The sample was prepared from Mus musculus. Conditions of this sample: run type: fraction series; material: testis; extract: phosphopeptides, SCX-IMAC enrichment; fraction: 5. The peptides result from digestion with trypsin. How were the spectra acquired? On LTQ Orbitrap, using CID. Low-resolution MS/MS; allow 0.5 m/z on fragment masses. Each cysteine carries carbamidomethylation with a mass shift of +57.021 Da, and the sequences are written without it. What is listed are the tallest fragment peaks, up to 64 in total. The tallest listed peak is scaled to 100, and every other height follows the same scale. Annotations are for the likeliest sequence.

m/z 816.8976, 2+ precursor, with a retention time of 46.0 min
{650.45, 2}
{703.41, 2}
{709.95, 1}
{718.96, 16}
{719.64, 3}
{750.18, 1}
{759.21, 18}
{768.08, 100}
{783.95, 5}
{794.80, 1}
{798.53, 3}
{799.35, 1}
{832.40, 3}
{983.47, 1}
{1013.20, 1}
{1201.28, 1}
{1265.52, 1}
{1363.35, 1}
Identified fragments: 650.45 b_5, 798.53 y_8-18, 1265.52 y_12-98, 832.40 b_7-98, 768.08 parent-98^2+
Top hit: RLS(ph)NVS(ph)LTGLGTVR
Confidence: 85%
Modified residues: phosphorylation on S3 and phosphorylation on S6 | Formula: C62H115N21O26P2 | Monoisotopic mass: 1631.7797 Da | Error: +0.6 ppm | Bonds covered: 1 of 13 | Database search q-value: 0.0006 | Source protein: Serine/threonine-protein kinase D1 (Prkd1, Q62101) | Location: 201-214